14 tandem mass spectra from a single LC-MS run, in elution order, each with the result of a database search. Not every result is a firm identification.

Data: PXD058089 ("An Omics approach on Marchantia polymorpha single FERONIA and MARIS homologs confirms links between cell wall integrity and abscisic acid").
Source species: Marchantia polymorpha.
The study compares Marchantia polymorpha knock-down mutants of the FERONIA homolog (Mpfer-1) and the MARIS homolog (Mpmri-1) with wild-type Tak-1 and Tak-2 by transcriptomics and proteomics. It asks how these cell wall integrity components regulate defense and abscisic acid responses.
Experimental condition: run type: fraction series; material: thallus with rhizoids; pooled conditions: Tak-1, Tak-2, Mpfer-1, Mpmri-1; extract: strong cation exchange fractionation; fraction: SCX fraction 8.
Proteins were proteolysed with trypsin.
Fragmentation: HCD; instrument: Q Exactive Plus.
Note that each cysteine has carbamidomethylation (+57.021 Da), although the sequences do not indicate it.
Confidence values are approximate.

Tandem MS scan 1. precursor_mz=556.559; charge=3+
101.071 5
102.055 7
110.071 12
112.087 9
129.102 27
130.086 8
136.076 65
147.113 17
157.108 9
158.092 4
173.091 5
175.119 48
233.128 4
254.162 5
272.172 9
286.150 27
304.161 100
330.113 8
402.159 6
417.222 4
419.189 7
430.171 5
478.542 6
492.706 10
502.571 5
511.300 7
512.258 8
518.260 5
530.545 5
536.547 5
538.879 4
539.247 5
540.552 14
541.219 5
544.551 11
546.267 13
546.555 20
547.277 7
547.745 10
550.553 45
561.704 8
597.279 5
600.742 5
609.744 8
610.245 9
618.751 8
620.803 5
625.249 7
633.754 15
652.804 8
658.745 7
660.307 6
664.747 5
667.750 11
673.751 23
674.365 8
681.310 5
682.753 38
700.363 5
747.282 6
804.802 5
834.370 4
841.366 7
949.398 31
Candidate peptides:
  RPYEGGSSDYVDER, carrying a calcium ion in place of two protons (+37.947 Da) at an undetermined site (0.90)
Annotated peaks:
- 304.161: y2
- 136.076: immonium Y
- 175.119: y1
- 550.553: p-18(3+)
- 682.753: b12(2+)
- 286.150: y2-18
- 673.751: b12-18(2+)
- 546.267: b4
- 157.108: y1-18
- 112.087: immonium R-17
- 561.704: y10(2+)
- 419.189: y3
- 625.249: b11(2+)
- 102.055: immonium E
- 660.307: b6
- 402.159: y3-17
- 747.282: b13(2+)
- 254.162: b2
- 518.260: y4
- 681.310: y5
- 417.222: b3
- 158.092: y1-17
- 834.370: b8

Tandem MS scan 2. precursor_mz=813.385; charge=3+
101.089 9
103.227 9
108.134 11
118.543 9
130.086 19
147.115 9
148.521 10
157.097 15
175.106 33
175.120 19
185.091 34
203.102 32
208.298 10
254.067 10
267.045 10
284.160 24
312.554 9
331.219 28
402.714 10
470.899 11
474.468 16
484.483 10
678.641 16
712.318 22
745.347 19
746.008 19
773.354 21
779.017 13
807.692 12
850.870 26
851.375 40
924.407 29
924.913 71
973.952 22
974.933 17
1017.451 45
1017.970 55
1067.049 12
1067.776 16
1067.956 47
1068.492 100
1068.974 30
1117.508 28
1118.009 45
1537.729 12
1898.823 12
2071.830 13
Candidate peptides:
  TTVTSVFHQEDEEEKTEDRR selected as M+2 (0.90)
Molecular formula: C100H158N30O41
Residues whose order the peaks leave open: H8-E14, K15-D18
Annotated peaks:
- 924.913: y14(2+) isotope
- 1017.451: y16(2+)
- 1118.009: y18(2+) isotope
- 851.375: y13(2+) isotope
- 185.091: b2-18
- 175.106: a2
- 203.102: b2
- 924.407: y14(2+)
- 331.219: y2
- 1117.508: y18(2+)
- 850.870: y13(2+)
- 284.160: b3-18
- 973.952: y15(2+)
- 712.318: y17(3+)
- 773.354: y12-18(2+)
- 745.347: y18(3+)
- 175.120: y1
- 402.714: y6(2+)

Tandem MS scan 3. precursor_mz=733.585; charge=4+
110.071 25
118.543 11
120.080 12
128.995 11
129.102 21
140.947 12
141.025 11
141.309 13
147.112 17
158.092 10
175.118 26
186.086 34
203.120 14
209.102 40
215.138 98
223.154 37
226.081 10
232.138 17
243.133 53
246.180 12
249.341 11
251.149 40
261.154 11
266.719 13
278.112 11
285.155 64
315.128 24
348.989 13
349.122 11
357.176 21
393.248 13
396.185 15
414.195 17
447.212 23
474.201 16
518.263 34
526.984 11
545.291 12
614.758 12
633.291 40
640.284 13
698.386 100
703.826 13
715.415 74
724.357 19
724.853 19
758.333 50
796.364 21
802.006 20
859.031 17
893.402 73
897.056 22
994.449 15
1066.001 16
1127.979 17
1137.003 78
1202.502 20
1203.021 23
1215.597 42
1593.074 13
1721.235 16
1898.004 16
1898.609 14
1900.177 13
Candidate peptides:
  IENAVMPGHEYGNTHGTGATPYDANTGR selected as M+1 (0.90)
Molecular formula: C123H184N38O44S
Residues whose order the peaks leave open: I1-E2, A4-V5, P7-A19, A24-T26
Annotated peaks:
- 215.138: a2
- 1137.003: y22(2+)
- 893.402: y8
- 285.155: int NAV
- 243.133: b2
- 758.333: y22(3+)
- 633.291: y6
- 518.263: y5
- 175.118: y1
- 110.071: immonium H
- 315.128: int ENA
- 447.212: y8(2+)
- 796.364: y7
- 357.176: b3
- 802.006: y23(3+)
- 1202.502: y23(2+)
- 414.195: int ENAV
- 1127.979: y22-18(2+)
- 232.138: y2
- 994.449: y9
- 158.092: y1-17

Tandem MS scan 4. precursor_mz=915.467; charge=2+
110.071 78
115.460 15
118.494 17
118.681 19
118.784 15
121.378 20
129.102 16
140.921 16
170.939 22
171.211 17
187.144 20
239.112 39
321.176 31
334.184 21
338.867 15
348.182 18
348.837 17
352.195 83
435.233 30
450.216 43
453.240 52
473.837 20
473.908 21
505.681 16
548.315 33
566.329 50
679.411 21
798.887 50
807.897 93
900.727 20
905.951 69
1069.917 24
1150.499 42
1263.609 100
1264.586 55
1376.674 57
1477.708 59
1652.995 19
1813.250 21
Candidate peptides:
  TLHTIIQEQESVESSK selected as M+1 (0.90)
Molecular formula: C77H129N21O30
Residues whose order the peaks leave open: T1-L2, Q7-V12, S14-K16
Annotated peaks:
- 1263.609: y11
- 807.897: y14(2+)
- 352.195: b3
- 110.071: immonium H
- 905.951: p-18(2+)
- 1477.708: y13
- 1376.674: y12
- 453.240: b4
- 566.329: b5
- 798.887: y14-18(2+)
- 450.216: y4
- 1150.499: y10
- 239.112: int HT
- 548.315: b5-18
- 321.176: y3
- 435.233: b4-18
- 679.411: b6
- 334.184: b3-18
- 187.144: a2
- 129.102: y1-18

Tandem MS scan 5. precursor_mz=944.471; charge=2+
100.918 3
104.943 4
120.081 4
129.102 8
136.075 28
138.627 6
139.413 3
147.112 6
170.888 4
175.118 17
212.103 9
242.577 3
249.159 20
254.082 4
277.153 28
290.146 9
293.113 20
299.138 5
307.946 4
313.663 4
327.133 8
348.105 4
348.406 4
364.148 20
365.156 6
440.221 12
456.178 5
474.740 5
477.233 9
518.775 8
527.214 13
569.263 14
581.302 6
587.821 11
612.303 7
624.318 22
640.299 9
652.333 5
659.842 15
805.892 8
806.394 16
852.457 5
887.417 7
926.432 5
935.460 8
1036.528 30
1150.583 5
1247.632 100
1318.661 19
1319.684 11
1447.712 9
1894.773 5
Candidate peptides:
  LYYEAPNPSSLAYKDR selected as M+1 (0.99)
Molecular formula: C86H127N21O27
Residues whose order the peaks leave open: P8-S9, S10-L11, Y13-K14
Annotated peaks:
- 1247.632: y11
- 1036.528: y9
- 277.153: b2
- 136.075: immonium Y
- 624.318: y11(2+)
- 293.113: int YE
- 364.148: int YEA
- 249.159: a2
- 1318.661: y12
- 175.118: y1
- 806.394: y14(2+) isotope
- 659.842: y12(2+)
- 569.263: b4
- 527.214: int YYEA
- 440.221: b3
- 212.103: int PN
- 1447.712: y13
- 290.146: y2
- 640.299: b5
- 805.892: y14(2+)
- 518.775: y9(2+)
- 935.460: p-17(2+)
- 327.133: int YY
- 612.303: a5
- 887.417: y15(2+)
- 581.302: y4
- 299.138: int YY-28
- 456.178: int YYE
- 1150.583: y10
- 652.333: y5
- 852.457: y7

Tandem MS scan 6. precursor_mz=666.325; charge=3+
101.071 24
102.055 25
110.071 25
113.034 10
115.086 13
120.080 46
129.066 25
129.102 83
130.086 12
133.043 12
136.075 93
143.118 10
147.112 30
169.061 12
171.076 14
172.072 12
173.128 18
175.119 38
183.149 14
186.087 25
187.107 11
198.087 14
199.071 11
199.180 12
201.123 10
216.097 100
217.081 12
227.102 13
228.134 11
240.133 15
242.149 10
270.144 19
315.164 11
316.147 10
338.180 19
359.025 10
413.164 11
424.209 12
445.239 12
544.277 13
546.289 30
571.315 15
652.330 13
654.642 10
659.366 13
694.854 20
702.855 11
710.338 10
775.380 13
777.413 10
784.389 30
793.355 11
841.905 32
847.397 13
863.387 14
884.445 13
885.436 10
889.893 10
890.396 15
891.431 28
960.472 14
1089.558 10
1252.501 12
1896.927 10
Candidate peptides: none found

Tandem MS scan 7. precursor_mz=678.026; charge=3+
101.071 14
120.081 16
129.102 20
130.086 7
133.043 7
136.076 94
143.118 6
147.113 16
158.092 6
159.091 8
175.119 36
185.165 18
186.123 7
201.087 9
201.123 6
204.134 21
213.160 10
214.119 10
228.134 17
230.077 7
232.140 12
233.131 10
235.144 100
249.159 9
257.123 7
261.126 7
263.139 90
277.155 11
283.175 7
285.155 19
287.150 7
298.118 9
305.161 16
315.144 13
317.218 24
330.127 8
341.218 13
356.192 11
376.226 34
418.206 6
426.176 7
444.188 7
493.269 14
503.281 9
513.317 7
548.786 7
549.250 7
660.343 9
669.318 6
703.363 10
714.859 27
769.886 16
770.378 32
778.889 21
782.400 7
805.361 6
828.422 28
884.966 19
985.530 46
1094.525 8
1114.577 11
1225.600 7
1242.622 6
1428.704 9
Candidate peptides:
  VYLVQWQEPGKAEADLGK selected as M+1 (0.99)
Molecular formula: C93H143N23O28
Residues whose order the peaks leave open: V1-Y2, P9-K11, A12-E13, A14-D15
Annotated peaks:
- 235.144: a2
- 136.076: immonium Y
- 263.139: b2
- 985.530: y10
- 376.226: b3
- 770.378: y14-17(2+)
- 828.422: y15(2+)
- 714.859: y13(2+)
- 317.218: y3
- 204.134: y2
- 778.889: y14(2+)
- 129.102: y1-18
- 884.966: y16(2+)
- 185.165: int LV-28
- 228.134: int VQ
- 147.113: y1
- 769.886: y14-18(2+)
- 101.071: immonium Q
- 493.269: y10(2+)
- 315.144: int QW
- 341.218: int LVQ
- 277.155: int YL
- 1114.577: y11
- 703.363: y7
- 213.160: int LV
- 1428.704: y13
- 201.087: int AE
- 249.159: int YL-28
- 503.281: y5
- 159.091: immonium W
- 444.188: int WQE
- 287.150: int QW-28
- 548.786: y11-18(2+)
- 1225.600: y12-17
- 426.176: int WQE-18
- 283.175: int PGK
- 130.086: y1-17
- 186.123: y2-18
- 1242.622: y12

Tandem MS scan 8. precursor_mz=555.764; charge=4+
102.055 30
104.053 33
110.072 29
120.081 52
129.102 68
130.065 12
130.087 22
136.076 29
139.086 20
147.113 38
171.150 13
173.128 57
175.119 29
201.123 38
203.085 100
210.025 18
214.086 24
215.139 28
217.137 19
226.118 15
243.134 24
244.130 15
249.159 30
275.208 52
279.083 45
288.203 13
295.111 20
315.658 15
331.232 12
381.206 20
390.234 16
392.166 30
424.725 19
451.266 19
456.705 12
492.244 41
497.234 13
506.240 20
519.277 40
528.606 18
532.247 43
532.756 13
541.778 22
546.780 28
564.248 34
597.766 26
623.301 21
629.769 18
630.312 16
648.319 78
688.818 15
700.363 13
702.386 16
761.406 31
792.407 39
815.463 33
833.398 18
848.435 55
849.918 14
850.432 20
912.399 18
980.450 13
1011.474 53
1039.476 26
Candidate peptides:
  M(+15.99)MLEDPSHLGMISLEEDKK selected as M+1 (0.70)
  MM(+15.99)LEDPSHLGMISLEEDKK selected as M+1 (0.30)
Annotated peaks, assuming the first:
- 648.319: y5
- 129.102: y1-18
- 848.435: y7
- 275.208: y2
- 279.083: b2
- 519.277: y4
- 792.407: y14(2+)
- 147.113: y1
- 564.248: b10(2+)
- 104.053: immonium M
- 761.406: y6
- 102.055: immonium E
- 392.166: b3
- 110.072: immonium H
- 546.780: y9(2+)
- 130.087: y1-17
- 381.206: y6(2+)
- 424.725: y7(2+)
- 528.606: y14(3+)
- 629.769: b11(2+)
- 630.312: y5-18
- 390.234: y3
- 315.658: y5-18(2+)
- 849.918: y15(2+)
- 700.363: y12(2+)

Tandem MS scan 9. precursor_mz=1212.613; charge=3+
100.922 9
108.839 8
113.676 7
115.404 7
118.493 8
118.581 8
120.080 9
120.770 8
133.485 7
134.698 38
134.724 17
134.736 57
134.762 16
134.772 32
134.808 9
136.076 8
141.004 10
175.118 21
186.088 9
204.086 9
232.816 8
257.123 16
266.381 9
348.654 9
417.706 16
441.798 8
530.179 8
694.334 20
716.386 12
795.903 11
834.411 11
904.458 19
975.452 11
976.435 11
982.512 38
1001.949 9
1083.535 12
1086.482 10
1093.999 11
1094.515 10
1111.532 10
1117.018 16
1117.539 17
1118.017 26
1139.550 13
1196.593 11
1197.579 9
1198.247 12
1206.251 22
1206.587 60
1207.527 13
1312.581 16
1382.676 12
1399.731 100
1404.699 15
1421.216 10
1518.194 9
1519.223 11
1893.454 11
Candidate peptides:
  NAAVNLASSGNNAVVSSDRPPLLPLNNDASSEERR selected as M+1 (0.80)
Annotated peaks:
- 1206.587: p-17(3+)
- 982.512: y17(2+)
- 1206.251: p-18(3+)
- 175.118: y1
- 694.334: y12(2+)
- 904.458: y16(2+)
- 417.706: y7(2+)
- 257.123: b3
- 1382.676: b15
- 1083.535: y19(2+)
- 834.411: y7
- 186.088: b2

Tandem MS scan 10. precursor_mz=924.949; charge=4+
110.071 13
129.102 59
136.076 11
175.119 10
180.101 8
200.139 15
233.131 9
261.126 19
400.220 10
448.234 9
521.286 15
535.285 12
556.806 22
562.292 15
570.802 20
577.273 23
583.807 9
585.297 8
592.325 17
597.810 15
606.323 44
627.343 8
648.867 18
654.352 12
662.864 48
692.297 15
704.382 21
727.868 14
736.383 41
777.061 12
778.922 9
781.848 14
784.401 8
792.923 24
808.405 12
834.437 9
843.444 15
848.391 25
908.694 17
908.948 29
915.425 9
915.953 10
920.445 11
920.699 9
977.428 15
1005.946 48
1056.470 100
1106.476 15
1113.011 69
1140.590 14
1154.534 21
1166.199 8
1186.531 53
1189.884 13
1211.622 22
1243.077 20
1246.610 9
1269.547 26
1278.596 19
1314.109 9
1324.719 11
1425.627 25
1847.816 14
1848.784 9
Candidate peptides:
  KAAEANKENLAALM(+15.99)ITYPSTHGVYEEGVDEICR selected as M+1 (0.99)
Molecular formula: C158H251N43O55S2
Residues whose order the peaks leave open: A3-E4, A5-N6, K7-L10, P18-T20, G22-V23, G27-V28, I31-C32
Annotated peaks:
- 1056.470: y18(2+)
- 1113.011: y19(2+)
- 1186.531: y20(2+)
- 662.864: b13(2+)
- 1005.946: y17(2+)
- 606.323: b12(2+)
- 736.383: b14(2+)
- 908.948: p-64(4+) isotope
- 1269.547: y10
- 1425.627: y12
- 848.391: y7
- 792.923: b15(2+)
- 577.273: y4
- 1211.622: b12
- 1154.534: y20-64(2+)
- 570.802: b11(2+)
- 1243.077: y21(2+)
- 1278.596: y22(2+)
- 261.126: int LM(+15.99)
- 908.694: p-64(4+)
- 597.810: b12-17(2+)
- 200.139: b2
- 1106.476: y9
- 562.292: b11-17(2+)
- 977.428: y8
- 692.297: y5
- 843.444: b16(2+)
- 727.868: b14-17(2+)
- 781.848: y13(2+)
- 1140.590: b11
- 1847.816: y16
- 110.071: immonium H
- 1189.884: y32(3+)
- 535.285: b10(2+)
- 654.352: b13-17(2+)
- 1324.719: b13
- 920.445: p-17(4+)
- 136.076: immonium Y
- 400.220: b4
- 175.119: y1
- 448.234: y3
- 834.437: b16-18(2+)
- 1314.109: y23(2+)
- 233.131: int LM(+15.99)-28
- 920.699: p-17(4+) isotope
- 585.297: b6
- 784.401: b15-17(2+)
- 1166.199: y31(3+)

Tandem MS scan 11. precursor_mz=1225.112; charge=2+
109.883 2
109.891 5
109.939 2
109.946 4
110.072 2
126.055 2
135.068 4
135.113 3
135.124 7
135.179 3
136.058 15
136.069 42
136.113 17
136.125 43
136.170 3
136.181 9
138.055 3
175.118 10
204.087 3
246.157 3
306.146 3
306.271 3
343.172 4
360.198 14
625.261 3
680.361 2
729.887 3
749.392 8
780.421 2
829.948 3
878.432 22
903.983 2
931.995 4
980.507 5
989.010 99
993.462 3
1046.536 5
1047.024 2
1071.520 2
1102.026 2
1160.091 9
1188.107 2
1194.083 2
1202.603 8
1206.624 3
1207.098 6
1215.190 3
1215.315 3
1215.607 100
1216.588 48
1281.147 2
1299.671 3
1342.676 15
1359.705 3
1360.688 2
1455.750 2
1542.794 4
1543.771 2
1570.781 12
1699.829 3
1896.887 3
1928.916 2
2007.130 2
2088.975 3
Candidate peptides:
  EVQDNGFVTVPLRDEFLENAR selected as M+1 (0.99)
Molecular formula: C107H166N30O36
Residues whose order the peaks leave open: V2-Q3, G6-F7, P11-L12, F16-L17
Annotated peaks:
- 1215.607: p-18(2+)
- 989.010: y17(2+)
- 878.432: y7
- 1342.676: y11-17
- 360.198: y3
- 1570.781: b14
- 175.118: y1
- 1160.091: y20(2+)
- 749.392: y6
- 1046.536: y18(2+)
- 980.507: b17(2+)
- 1542.794: y13-17
- 931.995: y16(2+)
- 343.172: y3-17
- 729.887: y12(2+)
- 993.462: y8
- 829.948: y14(2+)
- 1359.705: y11
- 246.157: y2
- 625.261: b6-18
- 1299.671: b12
- 1699.829: b15
- 1455.750: b13
- 1102.026: b19(2+)
- 780.421: y13(2+)
- 680.361: y11(2+)
- 1071.520: b10-18

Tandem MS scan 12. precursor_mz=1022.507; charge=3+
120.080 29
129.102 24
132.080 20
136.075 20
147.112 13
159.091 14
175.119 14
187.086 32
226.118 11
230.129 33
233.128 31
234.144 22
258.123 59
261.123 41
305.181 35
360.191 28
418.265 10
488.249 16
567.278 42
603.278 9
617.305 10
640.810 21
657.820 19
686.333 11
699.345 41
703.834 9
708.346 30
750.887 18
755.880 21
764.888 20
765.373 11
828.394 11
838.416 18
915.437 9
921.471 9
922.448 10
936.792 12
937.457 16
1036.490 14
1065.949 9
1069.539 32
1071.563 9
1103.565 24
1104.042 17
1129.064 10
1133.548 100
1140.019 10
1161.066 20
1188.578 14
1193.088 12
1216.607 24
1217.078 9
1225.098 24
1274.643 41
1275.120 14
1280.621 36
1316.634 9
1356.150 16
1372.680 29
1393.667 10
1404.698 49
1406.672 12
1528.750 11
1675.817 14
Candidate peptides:
  AWPYVQN(+0.98)GLRGEAQTLFPDM(+15.99)DQLIASK (0.90)
Molecular formula: C137H209N35O43S
Residues whose order the peaks leave open: A1-W2, G8-E12, A13-L16, M20-L23
Annotated peaks:
- 1133.548: y10
- 258.123: b2
- 1404.698: y25(2+)
- 567.278: y10(2+)
- 1274.643: y23(2+)
- 261.123: int PY
- 1280.621: y11
- 305.181: y3
- 230.129: a2
- 233.128: int PY-28
- 120.080: immonium F
- 1372.680: b12
- 360.191: int PYV
- 1225.098: y22(2+)
- 129.102: y1-18
- 1103.565: y20(2+)
- 1216.607: y22-17(2+)
- 234.144: y2
- 640.810: y11(2+)
- 136.075: immonium Y
- 1161.066: y21(2+)
- 838.416: y15-18(2+)
- 1356.150: y24(2+)
- 488.249: int PYVQ
- 159.091: immonium W
- 1036.490: y9
- 1675.817: y15-18
- 147.112: y1
- 828.394: b15-17(2+)
- 418.265: y4
- 617.305: b5
- 1071.563: y20-64(2+)
- 921.471: y8
- 603.278: int PYVQN(+0.98)

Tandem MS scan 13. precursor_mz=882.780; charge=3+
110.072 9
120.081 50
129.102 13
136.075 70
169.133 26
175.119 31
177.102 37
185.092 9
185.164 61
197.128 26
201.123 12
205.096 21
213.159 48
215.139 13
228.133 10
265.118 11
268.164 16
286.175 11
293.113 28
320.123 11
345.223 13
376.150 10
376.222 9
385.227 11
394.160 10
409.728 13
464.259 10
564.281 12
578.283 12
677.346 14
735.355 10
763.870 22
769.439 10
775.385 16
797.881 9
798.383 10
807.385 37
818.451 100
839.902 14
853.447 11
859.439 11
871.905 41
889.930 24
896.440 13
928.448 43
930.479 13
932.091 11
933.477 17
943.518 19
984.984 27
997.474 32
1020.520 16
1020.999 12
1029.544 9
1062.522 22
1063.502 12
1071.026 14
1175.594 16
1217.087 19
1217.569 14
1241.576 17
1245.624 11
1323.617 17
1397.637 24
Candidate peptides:
  LVYETALLESGFM(+15.99)LEDPKEFAAR selected as M+1 (0.99)
Molecular formula: C120H185N27O38S
Residues whose order the peaks leave open: L1-V2, F12-M13, P17-E19, F20-A22
Annotated peaks:
- 818.451: y7
- 136.075: immonium Y
- 185.164: a2
- 120.081: immonium F
- 213.159: b2
- 928.448: y16(2+)
- 871.905: y15(2+)
- 177.102: int GF-28
- 807.385: y14(2+)
- 175.119: y1
- 293.113: int YE
- 984.984: y17(2+)
- 1062.522: y9
- 763.870: y13(2+)
- 205.096: int GF
- 1217.087: y21(2+)
- 933.477: y8
- 775.385: y14-64(2+)
- 1020.520: y18(2+)
- 1175.594: y10
- 268.164: int TAL-18
- 839.902: y15-64(2+)
- 1071.026: y19(2+)
- 677.346: b6
- 409.728: y7(2+)
- 286.175: int TAL
- 265.118: int YE-28
- 376.150: int YET-18
- 394.160: int YET
- 798.383: y14-18(2+)
- 464.259: y4
- 735.355: y12(2+)
- 376.222: b3

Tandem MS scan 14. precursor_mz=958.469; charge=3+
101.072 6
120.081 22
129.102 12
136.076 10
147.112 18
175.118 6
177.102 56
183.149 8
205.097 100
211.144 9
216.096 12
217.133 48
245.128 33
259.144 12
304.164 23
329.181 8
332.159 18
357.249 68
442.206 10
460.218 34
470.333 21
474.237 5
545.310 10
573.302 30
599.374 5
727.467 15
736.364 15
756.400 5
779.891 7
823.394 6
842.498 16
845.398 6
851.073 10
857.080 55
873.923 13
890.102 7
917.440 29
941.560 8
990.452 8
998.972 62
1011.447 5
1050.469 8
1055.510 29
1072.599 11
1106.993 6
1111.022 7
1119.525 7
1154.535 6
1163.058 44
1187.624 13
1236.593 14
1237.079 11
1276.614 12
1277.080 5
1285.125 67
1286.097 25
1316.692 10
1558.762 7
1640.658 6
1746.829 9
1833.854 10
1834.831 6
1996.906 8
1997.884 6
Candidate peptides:
  GFVPFSQIYSGMNQEDMVDKELPLK selected as M+1 (0.99)
Molecular formula: C129H198N30O40S2
Residues whose order the peaks leave open: G1-F2, N13-Q14, P23-L24
Annotated peaks:
- 205.097: b2
- 357.249: y3
- 1285.125: y22(2+)
- 998.972: y17(2+)
- 177.102: a2
- 857.080: y22(3+)
- 217.133: int PF-28
- 1163.058: y20(2+)
- 460.218: int PFSQ
- 245.128: int PF
- 573.302: int PFSQI
- 1055.510: y18(2+)
- 917.440: y16(2+)
- 304.164: b3
- 120.081: immonium F
- 470.333: y4
- 147.112: y1
- 332.159: int PFS
- 842.498: y7
- 736.364: int PFSQIY
- 727.467: y6
- 1236.593: y21(2+)
- 1187.624: y10
- 873.923: y15(2+)
- 129.102: y1-18
- 1276.614: y22-17(2+)
- 216.096: int SQ
- 1072.599: y9
- 1833.854: y16
- 1316.692: y11
- 136.076: immonium Y
- 1746.829: y15
- 211.144: int LP
- 990.452: y17-17(2+)
- 183.149: int LP-28
- 941.560: y8
- 1996.906: y17
- 329.181: int SQI
- 1119.525: y19(2+)
- 779.891: y13(2+)
- 1558.762: y13
- 1111.022: y19-17(2+)
- 890.102: y23(3+)
- 1154.535: y20-17(2+)
- 101.072: immonium Q
- 845.398: y14(2+)
- 599.374: y5
- 474.237: int MVDK